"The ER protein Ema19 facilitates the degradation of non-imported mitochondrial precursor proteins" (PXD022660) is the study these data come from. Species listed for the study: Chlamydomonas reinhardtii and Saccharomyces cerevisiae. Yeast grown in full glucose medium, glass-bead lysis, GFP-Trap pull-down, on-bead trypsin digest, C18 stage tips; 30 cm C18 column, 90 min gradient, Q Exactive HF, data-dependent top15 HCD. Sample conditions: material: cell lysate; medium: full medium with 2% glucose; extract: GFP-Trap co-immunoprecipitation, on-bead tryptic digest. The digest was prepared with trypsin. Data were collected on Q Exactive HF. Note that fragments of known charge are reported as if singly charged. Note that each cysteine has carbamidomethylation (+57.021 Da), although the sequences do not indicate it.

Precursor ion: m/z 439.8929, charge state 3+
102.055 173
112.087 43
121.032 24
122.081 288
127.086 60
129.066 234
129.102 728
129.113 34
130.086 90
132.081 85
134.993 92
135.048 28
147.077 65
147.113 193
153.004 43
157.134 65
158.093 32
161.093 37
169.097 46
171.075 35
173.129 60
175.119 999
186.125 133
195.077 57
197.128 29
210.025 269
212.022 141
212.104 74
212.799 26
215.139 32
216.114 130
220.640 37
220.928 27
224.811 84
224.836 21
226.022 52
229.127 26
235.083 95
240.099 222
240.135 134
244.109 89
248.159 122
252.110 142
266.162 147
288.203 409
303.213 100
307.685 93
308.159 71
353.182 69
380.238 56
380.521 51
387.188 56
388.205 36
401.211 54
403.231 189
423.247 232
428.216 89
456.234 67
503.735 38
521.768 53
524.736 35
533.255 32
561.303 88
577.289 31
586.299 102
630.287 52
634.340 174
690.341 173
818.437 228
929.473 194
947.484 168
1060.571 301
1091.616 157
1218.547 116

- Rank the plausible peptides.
  1. EQLEKEEREK (confidence 0.99)

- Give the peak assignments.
  129.102: y1-H2O
1060.571: y8
818.437: y6
240.099: b2-H2O
929.473: y7-H2O
147.113: y1
102.055: a1
690.341: y5
947.484: y7
586.299: y9-NH3++
130.086: y1-NH3
561.303: y4
353.182: b3-H2O
387.188: internal-EKE
401.211: y6-NH3++
521.768: b8++
112.087: imm(R-NH3)
129.113: imm(R)
577.289: b9-H2O++